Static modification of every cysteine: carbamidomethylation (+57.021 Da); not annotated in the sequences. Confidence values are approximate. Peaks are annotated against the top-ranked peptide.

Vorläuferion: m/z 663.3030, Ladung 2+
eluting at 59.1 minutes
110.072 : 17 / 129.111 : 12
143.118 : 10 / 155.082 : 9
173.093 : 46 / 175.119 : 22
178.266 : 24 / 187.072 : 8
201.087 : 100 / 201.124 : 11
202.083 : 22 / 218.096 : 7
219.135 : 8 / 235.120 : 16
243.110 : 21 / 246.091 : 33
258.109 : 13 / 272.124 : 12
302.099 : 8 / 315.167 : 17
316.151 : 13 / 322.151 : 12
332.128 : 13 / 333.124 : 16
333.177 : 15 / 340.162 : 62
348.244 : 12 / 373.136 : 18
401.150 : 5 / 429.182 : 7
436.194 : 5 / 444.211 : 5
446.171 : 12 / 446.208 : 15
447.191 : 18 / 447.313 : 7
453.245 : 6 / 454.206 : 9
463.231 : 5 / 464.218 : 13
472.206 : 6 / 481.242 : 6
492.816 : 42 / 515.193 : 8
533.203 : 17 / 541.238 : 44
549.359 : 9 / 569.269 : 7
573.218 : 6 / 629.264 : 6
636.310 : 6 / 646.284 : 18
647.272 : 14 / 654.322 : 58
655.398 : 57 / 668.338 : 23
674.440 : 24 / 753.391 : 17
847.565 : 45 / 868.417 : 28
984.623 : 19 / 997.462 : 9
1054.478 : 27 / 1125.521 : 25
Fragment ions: 110.072 -> immonium H | 173.093 -> a2 | 187.072 -> int(GE) | 201.087 -> b2 | 201.124 -> int(LS) | 202.083 -> int(SN) | 235.120 -> int(PH) | 243.110 -> y2 | 258.109 -> int(EAG) | 272.124 -> b3 | 302.099 -> int(GED) | 315.167 -> int(LSN) | 322.151 -> y3-H2O | 340.162 -> y3 | 373.136 -> int(AGED) | 436.194 -> y4-H2O | 454.206 -> y4 | 541.238 -> y5 | 573.218 -> b6 | 636.310 -> y6-H2O | 654.322 -> y6 | 753.391 -> y7 | 868.417 -> y8 | 997.462 -> y9 | 1054.478 -> y10 | 1125.521 -> y11
Call: AEAGEDVLSNPHS (firm, 99%)
Modifications: none | Formula: C54H84N16O23 | Calculated mass: 1324.5895 Da | Error: +1.5 ppm | Share of listed intensity explained: 51% | Bond coverage: 10 of 12 | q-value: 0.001 | Source protein: Adenosylhomocysteinase (ahcY, Q2KE72) | Location: 146-158 | Precursor neutral mass: 1324.591 Da

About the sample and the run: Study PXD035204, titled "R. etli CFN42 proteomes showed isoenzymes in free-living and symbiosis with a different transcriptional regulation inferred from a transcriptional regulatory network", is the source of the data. This one is from Rhizobium etli CFN 42. Experimental condition: strain: CFN42; material: free-living cells; setting: free-living culture; time: 6 h growth; medium: minimal medium with ammonium chloride and succinate. Digestion of the proteins employed trypsin. Instrument: LTQ, HCD.